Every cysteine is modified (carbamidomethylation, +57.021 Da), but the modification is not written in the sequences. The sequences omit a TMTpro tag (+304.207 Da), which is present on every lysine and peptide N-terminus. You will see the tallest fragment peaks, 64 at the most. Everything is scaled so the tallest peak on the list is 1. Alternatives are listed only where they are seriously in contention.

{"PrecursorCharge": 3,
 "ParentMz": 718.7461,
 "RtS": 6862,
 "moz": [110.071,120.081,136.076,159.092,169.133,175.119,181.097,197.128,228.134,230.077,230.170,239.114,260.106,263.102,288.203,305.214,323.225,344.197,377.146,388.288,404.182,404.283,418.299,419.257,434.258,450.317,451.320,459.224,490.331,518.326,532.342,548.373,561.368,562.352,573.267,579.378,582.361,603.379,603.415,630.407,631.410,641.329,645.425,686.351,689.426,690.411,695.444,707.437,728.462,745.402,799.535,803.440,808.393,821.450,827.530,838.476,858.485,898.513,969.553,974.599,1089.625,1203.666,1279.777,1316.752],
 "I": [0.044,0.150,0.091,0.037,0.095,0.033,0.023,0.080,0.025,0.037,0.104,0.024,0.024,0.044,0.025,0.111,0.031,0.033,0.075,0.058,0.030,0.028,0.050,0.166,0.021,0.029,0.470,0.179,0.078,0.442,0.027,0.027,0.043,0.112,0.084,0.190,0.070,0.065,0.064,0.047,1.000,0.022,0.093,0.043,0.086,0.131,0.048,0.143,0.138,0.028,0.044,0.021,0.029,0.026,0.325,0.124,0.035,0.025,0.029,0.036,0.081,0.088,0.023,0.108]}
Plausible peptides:
1) NVLPVFDNLMQQK, confident
Chemical formula: C85[13C]14H162N20[15N]4O26S
Calculated monoisotopic mass: 2153.2164 Da
Precursor neutral mass: 2153.216 Da
Termini: one end was not made by the enzyme
Peak annotations:
120.081 → Imm-F
169.133 → int PV-CO
197.128 → int PV
228.134 → int NL
230.077 → int DN
260.106 → int MQ
263.102 → int FD
305.214 → cleaved tag
344.197 → int PVF
377.146 → int FDN
419.257 → b1
451.320 → y1
459.224 → int PVFD
490.331 → a2
518.326 → b2
561.368 → y2-H2O
562.352 → y2-NH3
573.267 → int PVFDN
579.378 → y2
603.415 → a3
631.410 → b3
686.351 → int PVFDNL
689.426 → y3-H2O
690.411 → y3-NH3
707.437 → y3
728.462 → b4
799.535 → a5
821.450 → y4-NH3
827.530 → b5
838.476 → y4
974.599 → b6
1089.625 → b7
1203.666 → b8
1316.752 → b9

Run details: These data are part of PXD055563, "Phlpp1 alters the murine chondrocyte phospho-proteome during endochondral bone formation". organism=Mus musculus. The sample: material: chondrocytes; extract: total protein (unenriched); fraction: 07. The peptides come from proteins digested with trypsin. Instrument of acquisition: Orbitrap Fusion Lumos.